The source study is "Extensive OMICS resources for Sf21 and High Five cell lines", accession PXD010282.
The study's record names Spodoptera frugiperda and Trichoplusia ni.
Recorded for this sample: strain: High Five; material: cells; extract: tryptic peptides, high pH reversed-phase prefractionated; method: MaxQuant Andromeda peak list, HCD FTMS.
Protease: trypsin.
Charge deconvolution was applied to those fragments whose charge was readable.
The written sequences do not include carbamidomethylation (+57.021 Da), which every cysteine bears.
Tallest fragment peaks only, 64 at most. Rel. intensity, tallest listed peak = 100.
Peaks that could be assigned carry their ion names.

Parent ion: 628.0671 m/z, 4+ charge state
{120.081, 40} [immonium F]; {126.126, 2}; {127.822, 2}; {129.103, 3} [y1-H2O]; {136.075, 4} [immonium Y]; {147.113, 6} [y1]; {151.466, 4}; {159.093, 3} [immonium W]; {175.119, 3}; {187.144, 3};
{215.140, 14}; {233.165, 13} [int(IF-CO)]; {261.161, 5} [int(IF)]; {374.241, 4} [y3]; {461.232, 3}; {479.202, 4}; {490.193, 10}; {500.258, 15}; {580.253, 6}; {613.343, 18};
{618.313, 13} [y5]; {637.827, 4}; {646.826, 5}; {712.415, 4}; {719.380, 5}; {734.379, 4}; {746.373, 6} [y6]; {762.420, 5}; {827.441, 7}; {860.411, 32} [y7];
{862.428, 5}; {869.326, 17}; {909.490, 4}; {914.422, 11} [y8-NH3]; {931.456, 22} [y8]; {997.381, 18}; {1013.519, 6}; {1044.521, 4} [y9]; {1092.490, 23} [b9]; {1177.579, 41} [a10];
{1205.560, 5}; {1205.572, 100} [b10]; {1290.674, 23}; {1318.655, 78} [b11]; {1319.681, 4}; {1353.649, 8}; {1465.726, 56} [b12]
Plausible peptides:
1. KYGWRDDGNLIFIANQDENIK (99%)
PTMs: none | Elemental formula: C112H169N31O35 | Theoretical neutral mass: 2508.2397 Da | Share of listed intensity explained: 69% | Backbone bonds with an ion: 10 of 20 | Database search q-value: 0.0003 | Neutral mass: 2508.239 Da | Residues whose order the peaks leave open: K1-N9, D17-E18, N19-I20